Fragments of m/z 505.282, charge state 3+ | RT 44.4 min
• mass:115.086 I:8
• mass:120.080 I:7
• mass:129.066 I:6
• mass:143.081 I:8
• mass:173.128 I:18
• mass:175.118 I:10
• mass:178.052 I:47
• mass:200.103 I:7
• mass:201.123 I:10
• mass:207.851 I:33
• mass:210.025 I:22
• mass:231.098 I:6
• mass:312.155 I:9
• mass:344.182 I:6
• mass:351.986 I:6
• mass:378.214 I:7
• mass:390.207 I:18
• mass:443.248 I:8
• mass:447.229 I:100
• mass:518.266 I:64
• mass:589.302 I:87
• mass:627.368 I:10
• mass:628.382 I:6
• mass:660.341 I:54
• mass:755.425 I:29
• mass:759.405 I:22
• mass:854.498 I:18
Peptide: VTELLAQVAAAGGASR
Estimated confidence: 99%
Other possibilities: n/a
Cleavages seen: 10 of 15
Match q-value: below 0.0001
Species: Amycolatopsis mediterranei
Order taken from the database: V1-T2, E3-L4, L5-A6, G13-S15
Annotated peaks: 115.086 is int(AA-CO); 129.066 is int(AG); 143.081 is int(AA); 173.128 is a_2; 175.118 is y_1; 200.103 is int(AQ); 201.123 is b_2; 231.098 is int(TE); 312.155 is b_3-H2O; 344.182 is int(TEL); 390.207 is y_4; 443.248 is b_4; 447.229 is y_5; 518.266 is y_6; 589.302 is y_7; 627.368 is b_6; 660.341 is y_8; 755.425 is b_7; 759.405 is y_9; 854.498 is b_8

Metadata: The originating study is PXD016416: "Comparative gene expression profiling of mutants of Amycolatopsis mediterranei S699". The sample was prepared from Amycolatopsis mediterranei S699. Recorded for this sample: material: cells. Proteins were digested with trypsin. Acquisition instrument: Q Exactive.